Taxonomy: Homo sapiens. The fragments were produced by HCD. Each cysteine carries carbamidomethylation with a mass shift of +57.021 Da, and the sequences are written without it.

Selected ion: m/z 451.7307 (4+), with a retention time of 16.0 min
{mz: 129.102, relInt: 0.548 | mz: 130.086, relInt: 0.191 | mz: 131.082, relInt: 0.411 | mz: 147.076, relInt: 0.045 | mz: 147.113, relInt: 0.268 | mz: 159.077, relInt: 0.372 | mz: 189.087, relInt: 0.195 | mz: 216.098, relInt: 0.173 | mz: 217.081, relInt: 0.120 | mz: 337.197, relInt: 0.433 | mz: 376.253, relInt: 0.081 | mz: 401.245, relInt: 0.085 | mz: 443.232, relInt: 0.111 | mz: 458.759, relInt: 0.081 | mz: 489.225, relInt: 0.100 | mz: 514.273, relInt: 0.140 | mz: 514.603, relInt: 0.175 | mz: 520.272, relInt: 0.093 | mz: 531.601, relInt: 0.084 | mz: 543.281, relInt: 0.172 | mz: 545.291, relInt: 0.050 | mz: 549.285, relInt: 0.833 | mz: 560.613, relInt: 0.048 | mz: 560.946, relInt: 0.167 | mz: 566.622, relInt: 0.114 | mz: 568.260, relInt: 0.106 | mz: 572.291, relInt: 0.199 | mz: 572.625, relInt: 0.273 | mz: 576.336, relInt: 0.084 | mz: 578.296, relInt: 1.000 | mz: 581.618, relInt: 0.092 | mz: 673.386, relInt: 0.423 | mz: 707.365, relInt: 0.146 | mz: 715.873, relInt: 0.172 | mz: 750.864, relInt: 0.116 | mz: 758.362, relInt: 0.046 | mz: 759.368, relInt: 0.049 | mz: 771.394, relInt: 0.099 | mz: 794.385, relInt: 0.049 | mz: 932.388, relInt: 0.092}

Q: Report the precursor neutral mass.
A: Computed: 1802.894 Da. Method: (m/z − 1.00728) × 4.

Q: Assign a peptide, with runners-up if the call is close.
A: ASSQQEKEDKPAETKK (0.90)

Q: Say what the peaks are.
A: y15³⁺ at 578.296; y14³⁺ at 549.285; y1-H2O at 129.102; y6²⁺ at 337.197; y6 at 673.386; a2 at 131.082; b2 at 159.077; y1 at 147.113; y1-NH3 at 130.086; int SQ at 216.098; y12²⁺ at 715.873; y12-NH3²⁺ at 707.365; y9-H2O²⁺ at 514.273; y13-NH3²⁺ at 771.394; y13³⁺ at 520.272; y7²⁺ at 401.245; y5 at 576.336; y8²⁺ at 458.759; y3 at 376.253; b7 at 759.368

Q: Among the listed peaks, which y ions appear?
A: y1, y3, y5, y6, y7, y8, y12, y13, y14 and y15.

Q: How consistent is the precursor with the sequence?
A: The m/z should be 451.7325 in theory, so the error is -4.1 ppm.

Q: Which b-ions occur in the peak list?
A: b2 and b7.